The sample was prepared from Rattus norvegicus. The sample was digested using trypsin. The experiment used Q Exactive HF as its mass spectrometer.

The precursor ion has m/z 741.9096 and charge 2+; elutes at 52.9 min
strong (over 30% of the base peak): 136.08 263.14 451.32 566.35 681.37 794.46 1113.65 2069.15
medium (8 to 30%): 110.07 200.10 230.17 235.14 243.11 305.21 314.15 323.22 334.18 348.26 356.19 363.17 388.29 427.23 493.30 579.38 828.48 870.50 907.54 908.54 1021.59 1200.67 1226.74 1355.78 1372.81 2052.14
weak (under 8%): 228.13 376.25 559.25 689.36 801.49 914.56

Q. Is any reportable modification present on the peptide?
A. Yes, it has a TMTpro tag on K10.

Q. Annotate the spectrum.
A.
- 451.32: y1
- 566.35: y2
- 681.37: y3
- 794.46: y4
- 907.54: y5
- 1021.59: y6
- 263.14: b2
- 334.18: b3
- 689.36: b6
- 559.25: b5-NH3
- 235.14: a2
- 200.10: AQ internal
- 228.13: NL internal
- 243.11: QN internal
- 314.15: AQN internal
- 356.19: QNL internal
- 363.17: YAQ internal
- 427.23: AQNL internal
- 136.08: Y immonium
- 305.21: whole tag

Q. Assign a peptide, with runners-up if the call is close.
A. VYAQNLIDDK(tmtpro) (confidence 99%)

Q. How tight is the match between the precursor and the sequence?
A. The calculated m/z equals 741.9098; accordingly, the error equals -0.3 ppm.

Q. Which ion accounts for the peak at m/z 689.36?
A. The signal at m/z 689.36 corresponds to b6, namely the first 6 residues (VYAQNL), charge 1+.